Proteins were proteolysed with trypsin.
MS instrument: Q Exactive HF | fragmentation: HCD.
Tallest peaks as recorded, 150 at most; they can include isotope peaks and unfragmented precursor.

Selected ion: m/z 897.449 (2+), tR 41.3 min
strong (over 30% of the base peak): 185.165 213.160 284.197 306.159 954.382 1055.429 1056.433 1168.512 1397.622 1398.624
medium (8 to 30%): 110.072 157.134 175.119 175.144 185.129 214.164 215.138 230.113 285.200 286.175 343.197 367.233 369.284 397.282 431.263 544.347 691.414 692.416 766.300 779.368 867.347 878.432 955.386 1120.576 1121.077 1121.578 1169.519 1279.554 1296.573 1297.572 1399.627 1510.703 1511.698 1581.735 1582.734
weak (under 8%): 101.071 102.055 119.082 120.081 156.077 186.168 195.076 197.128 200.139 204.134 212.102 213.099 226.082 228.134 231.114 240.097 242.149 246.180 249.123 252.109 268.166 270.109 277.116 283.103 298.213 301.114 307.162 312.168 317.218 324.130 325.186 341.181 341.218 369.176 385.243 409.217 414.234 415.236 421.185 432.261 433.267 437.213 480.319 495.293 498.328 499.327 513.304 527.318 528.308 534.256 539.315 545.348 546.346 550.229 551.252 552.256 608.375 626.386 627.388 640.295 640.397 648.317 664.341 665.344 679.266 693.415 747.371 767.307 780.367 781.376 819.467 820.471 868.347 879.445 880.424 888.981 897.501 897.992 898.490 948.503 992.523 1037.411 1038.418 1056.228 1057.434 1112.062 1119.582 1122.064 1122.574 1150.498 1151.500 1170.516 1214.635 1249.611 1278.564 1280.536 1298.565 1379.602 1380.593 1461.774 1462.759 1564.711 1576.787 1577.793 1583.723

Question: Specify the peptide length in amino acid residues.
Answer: 16 residues.

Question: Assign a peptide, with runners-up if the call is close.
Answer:
1. VIAITQLTSTSEEDMR, 99%

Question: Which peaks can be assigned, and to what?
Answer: imm(Q) = 101.071; imm(E) = 102.055; int. IA-CO = 157.134; y1 = 175.119; int. IA = 185.129; a2 = 185.165; a2 13C = 186.168; int. IT-H2O = 197.128; int. TQ-H2O = 212.102; b2 = 213.160; b2 13C = 214.164; int. IT = 215.138; int. TQ = 230.113; int. TQ 13C = 231.114; int. QL = 242.149; int. AIT-H2O = 268.166; b3 = 284.197; b3 13C = 285.200; int. AIT = 286.175; int. IAI = 298.213; y2 = 306.159; y2 13C = 307.162; int. ITQ-H2O = 325.186; int. ITQ = 343.197; a4 = 369.284; b4 = 397.282; int. AITQ = 414.234; int. AITQ 13C = 415.236; y3 = 421.185; b5-H2O = 480.319; b5 = 498.328; y4 = 550.229; b6-H2O = 608.375; b6 = 626.386; b6 13C = 627.388; y5 = 679.266; y6 = 766.300; y6 13C = 767.307; y7 = 867.347; y7 13C = 868.347; y8 = 954.382; y8 13C = 955.386; y9-H2O = 1037.411; y9-H2O 13C = 1038.418; y9 = 1055.429; y9 13C = 1056.433; y9 13C2 = 1057.434; y10-H2O = 1150.498; y10-H2O 13C = 1151.500; y10 = 1168.512; y10 13C = 1169.519; y10 13C2 = 1170.516; y11-H2O = 1278.564; y11-NH3 = 1279.554; y11 = 1296.573; y11 13C = 1297.572; y11 13C2 = 1298.565; y12-H2O = 1379.602; y12 = 1397.622; y12 13C = 1398.624; y12 13C2 = 1399.627; y13 = 1510.703; y13 13C = 1511.698; y14-NH3 = 1564.711; y14 = 1581.735; y14 13C = 1582.734

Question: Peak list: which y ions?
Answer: y1, y2, y3, y4, y5, y6, y7, y8, y9, y10, y11, y12, y13 and y14.

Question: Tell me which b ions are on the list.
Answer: b2, b3, b4, b5 and b6.